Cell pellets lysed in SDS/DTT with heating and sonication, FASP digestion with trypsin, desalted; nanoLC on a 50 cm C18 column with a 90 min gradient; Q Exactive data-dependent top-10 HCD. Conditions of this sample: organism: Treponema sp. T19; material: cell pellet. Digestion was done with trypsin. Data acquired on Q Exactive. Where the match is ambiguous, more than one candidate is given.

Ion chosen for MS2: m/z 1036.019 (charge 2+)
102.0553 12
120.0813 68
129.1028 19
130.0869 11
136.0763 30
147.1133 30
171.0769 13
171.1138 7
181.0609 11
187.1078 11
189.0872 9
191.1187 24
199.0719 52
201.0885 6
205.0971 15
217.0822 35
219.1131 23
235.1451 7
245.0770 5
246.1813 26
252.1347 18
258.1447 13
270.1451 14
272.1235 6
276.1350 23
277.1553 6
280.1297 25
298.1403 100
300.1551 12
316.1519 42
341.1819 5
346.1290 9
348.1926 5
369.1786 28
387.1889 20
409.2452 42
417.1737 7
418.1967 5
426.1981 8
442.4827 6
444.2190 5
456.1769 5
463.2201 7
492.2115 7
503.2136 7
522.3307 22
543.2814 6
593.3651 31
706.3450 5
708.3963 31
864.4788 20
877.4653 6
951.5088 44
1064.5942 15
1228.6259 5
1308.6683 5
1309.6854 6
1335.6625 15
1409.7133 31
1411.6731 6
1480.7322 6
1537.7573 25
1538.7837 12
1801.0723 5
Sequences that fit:
  ESVAFGATDELSGVDALYVK, 99%
Mods: none
Monoisotopic mass: 2070.0157 Da
Bonds covered: 16 of 19
From protein: Cadherin domain-containing protein (HMPREF9195_00103, A0AA87THL0)
Stretches of unproven order: E1-S2, D9-E10, G13-V14
Labelled peaks: 102.0553 -> a1, 120.0813 -> F immonium, 129.1028 -> y1-H2O, 130.0869 -> y1-NH3, 136.0763 -> Y immonium, 147.1133 -> y1, 171.1138 -> internal VA, 187.1078 -> internal SV, 189.0872 -> a2, 191.1187 -> internal AF-CO, 199.0719 -> b2-H2O, 205.0971 -> internal FG, 217.0822 -> b2, 219.1131 -> internal AF, 245.0770 -> internal DE, 246.1813 -> y2, 258.1447 -> internal SVA, 272.1235 -> internal GVD, 276.1350 -> internal AFG, 277.1553 -> internal LY, 298.1403 -> b3-H2O, 300.1551 -> internal DAL, 316.1519 -> b3, 348.1926 -> internal ALY, 369.1786 -> b4-H2O, 387.1889 -> b4, 409.2452 -> y3, 463.2201 -> internal DALY, 522.3307 -> y4, 593.3651 -> y5, 708.3963 -> y6, 864.4788 -> y8, 951.5088 -> y9, 1064.5942 -> y10, 1308.6683 -> y12, 1409.7133 -> y13, 1480.7322 -> y14, 1537.7573 -> y15